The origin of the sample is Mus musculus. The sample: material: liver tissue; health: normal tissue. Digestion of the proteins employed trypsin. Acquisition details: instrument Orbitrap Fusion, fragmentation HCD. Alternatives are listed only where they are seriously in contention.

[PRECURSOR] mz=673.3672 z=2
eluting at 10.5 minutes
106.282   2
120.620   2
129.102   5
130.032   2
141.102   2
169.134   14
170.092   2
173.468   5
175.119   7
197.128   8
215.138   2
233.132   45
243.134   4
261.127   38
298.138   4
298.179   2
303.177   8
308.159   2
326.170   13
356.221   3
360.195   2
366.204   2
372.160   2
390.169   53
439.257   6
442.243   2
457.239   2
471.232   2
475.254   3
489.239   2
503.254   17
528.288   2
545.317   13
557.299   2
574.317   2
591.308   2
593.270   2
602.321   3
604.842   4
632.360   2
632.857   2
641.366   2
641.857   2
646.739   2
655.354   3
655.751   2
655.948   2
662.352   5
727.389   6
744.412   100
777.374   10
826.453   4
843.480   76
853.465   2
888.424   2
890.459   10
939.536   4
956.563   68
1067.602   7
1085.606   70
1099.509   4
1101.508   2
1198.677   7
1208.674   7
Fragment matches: 175.12: y1 +R | 303.18: y2 +Q | 545.32: y3 +K(+114.04) | 744.41: y5 +AQ | 843.48: y6 +V | 956.56: y7 +L | 1085.61: y8 +E | 261.13: b2 +M(+15.99)L | 390.17: b3 +E | 503.25: b4 +L | 602.32: b5 +V | 528.29: y3-NH3 | 727.39: y5-NH3 | 826.45: y6-NH3 | 939.54: y7-NH3 | 1067.60: y8-H2O | 197.13: b2-CH4SO | 326.17: b3-CH4SO | 372.16: b3-H2O | 439.26: b4-CH4SO | 655.35: b6-H2O | 233.13: a2 | 641.37: p-CH4SO^2 | 215.14: internal LE-CO | 243.13: internal LE | 442.24: internal AQK(+114.04)
Ranked matches:
#1 M(+15.99)LELVAQK(+114.04)QR, 0.99
Mods: oxidation on M1 and a diglycine remnant of ubiquitin on K8
Molecular formula: C56H100N18O18S
Calculated mass: 1344.7184 Da
Precursor mass error: +1.1 ppm
Explained intensity: 81%
Protein: UBX domain-containing protein 1 (Ubxn1, Q922Y1)
Position in protein: 98-107
Species: Mus musculus